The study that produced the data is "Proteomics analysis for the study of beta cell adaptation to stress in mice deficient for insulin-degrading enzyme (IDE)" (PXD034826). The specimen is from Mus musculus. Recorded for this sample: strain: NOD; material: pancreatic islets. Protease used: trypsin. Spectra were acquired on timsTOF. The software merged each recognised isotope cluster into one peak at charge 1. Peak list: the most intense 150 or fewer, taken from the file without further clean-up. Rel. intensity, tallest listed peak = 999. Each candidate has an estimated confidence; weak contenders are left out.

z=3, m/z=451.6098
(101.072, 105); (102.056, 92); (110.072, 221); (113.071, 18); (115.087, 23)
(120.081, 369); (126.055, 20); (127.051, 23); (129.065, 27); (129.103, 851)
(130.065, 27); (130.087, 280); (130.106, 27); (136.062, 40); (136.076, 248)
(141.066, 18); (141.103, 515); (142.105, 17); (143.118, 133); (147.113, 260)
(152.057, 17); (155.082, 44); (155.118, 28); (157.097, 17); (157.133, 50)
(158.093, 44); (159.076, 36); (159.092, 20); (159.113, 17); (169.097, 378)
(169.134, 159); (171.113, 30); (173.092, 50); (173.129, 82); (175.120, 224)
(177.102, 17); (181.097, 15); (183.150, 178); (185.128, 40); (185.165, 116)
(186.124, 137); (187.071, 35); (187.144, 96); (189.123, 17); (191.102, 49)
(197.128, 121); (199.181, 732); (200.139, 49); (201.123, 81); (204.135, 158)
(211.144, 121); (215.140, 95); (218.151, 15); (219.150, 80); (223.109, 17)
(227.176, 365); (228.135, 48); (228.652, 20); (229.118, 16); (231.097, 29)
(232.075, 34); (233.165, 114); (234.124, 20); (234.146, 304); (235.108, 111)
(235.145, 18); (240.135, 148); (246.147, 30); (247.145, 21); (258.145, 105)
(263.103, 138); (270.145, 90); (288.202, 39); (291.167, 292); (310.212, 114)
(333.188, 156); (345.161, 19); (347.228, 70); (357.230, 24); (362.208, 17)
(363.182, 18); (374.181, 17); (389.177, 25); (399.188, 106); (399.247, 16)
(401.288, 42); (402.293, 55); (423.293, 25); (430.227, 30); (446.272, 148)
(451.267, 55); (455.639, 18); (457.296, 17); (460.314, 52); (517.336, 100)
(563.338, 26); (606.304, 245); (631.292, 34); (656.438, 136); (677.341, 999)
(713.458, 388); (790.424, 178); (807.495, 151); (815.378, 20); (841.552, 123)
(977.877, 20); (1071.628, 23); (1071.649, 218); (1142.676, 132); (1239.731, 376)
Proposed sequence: LPATEK[+57.0215]PVLLSK (outside chance)
Precursor neutral mass: 1351.808 Da
Peak labels: 102.056 = immonium E; 129.103 = y1-H2O; 130.087 = y1-NH3; 130.106 = y1-H2O 13C; 147.113 = y1; 183.150 = a2; 211.144 = b2; 234.146 = y2; 347.228 = y3; 460.314 = y4; 563.338 = y10-NH3++; 656.438 = y6; 841.552 = y7; 1071.649 = y9; 1142.676 = y10; 1239.731 = y11